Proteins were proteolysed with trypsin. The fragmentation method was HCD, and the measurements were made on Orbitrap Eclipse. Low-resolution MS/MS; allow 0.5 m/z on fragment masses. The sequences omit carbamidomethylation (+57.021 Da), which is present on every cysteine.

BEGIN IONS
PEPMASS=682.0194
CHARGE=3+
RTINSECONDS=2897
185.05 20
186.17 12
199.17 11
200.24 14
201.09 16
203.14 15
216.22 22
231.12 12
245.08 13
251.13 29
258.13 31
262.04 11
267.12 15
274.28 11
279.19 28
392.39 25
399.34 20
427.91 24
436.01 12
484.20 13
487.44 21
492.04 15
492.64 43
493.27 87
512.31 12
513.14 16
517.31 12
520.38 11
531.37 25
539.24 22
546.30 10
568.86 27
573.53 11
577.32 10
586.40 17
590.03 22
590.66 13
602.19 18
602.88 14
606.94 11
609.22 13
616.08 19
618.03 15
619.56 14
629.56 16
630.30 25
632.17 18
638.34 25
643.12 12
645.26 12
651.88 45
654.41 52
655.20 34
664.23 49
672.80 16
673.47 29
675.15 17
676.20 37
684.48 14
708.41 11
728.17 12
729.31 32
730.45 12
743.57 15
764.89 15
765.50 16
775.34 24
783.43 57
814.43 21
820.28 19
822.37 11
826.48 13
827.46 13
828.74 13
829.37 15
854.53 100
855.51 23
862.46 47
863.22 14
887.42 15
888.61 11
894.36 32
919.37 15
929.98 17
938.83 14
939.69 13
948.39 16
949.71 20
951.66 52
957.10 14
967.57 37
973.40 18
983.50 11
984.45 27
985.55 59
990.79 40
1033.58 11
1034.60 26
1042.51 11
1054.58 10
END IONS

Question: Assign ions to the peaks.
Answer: y3 399.34; y4 546.30; y6 775.34; y7 862.46; y9²⁺ 539.24; b6 654.41; b7 783.43; b7²⁺ 392.39; b8 854.53; b8²⁺ 427.91; b9 967.57; b10 1054.58; b17²⁺ 949.71; b7-H2O 765.50; y3²⁺ or a2 200.24; p-H2O³⁺ 676.20; b8 M+1 855.51

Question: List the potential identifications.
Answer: RAVVLDEAISQSTQFHDK
Match confidence: 99%
Not ruled out: none close

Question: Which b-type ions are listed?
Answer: b6, b7, b8, b9, b10 and b17.

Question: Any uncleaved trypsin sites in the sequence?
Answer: Missed sites: 1, after R1.